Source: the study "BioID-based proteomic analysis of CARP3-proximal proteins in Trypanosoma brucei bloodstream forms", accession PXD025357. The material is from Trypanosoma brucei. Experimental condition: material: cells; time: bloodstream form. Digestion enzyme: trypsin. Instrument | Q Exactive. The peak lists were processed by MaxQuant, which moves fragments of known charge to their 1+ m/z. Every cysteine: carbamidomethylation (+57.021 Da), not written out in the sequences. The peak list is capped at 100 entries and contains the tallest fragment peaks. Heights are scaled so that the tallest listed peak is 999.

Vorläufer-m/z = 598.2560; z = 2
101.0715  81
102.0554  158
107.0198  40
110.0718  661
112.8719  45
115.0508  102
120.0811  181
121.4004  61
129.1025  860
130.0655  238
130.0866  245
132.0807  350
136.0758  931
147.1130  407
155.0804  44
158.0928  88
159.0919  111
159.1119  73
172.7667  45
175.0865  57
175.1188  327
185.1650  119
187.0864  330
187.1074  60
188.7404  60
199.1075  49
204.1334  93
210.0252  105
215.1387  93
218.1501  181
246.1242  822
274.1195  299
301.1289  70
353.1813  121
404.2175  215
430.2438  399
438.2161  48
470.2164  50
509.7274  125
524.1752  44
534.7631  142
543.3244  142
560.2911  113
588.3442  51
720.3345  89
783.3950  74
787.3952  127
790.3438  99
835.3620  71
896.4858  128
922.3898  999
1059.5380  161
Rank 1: SWSDCGVGEAK
Confidence: firm
Chemical formula: C49H74N14O19S | Theoretical neutral mass: 1194.4975 Da | Precursor error: -0.1 ppm | Matched intensity: 42% | Bonds covered: 6 of 10 | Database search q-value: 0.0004 | Protein: RanBD1 domain-containing protein (Tb10.6k15.1890, Q38AA7) | Protein positions: 233-243 | Residues whose order the peaks leave open: S1-W2, C5-V7, G8-E9
Labelled peaks:
ion	m/z
immonium E	102.0554
y1-H2O	129.1025
y1-NH3	130.0866
y1	147.1130
immonium W	159.0919
y2	218.1501
a2	246.1242
b2	274.1195
y4	404.2175
y7	720.3345
y8	835.3620
y9	922.3898